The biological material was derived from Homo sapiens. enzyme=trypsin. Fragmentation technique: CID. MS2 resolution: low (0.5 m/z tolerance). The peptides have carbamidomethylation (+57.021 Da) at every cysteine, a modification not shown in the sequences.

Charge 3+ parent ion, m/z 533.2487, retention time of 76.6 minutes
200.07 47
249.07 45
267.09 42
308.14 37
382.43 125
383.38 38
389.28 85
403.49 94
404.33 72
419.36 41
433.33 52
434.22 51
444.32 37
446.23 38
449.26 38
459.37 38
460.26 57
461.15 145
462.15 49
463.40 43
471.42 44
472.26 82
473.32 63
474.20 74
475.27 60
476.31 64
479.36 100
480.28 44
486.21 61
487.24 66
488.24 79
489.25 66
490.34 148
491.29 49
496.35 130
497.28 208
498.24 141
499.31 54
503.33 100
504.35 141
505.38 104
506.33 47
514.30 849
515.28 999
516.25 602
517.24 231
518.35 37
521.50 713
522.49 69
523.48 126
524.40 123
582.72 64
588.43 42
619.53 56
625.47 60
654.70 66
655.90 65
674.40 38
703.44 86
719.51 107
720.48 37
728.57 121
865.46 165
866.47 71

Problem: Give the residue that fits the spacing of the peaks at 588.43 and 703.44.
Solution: The gap equals 115.01 and corresponds to aspartate (D), which has a residue mass of 115.03.

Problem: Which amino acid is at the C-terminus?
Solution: Arginine, written R.

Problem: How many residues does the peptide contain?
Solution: 15 amino acid residues.

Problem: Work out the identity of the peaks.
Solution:
- 389.28: y3
- 490.34: y8^2+
- 588.43: y5
- 703.44: y6
- 719.51: y13-H2O^2+
- 728.57: y13^2+

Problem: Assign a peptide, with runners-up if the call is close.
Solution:
#1 AASGFNAM(+15.99)EDAQTLR | 0.98

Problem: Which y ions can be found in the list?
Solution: y3, y5, y6, y8 and y13.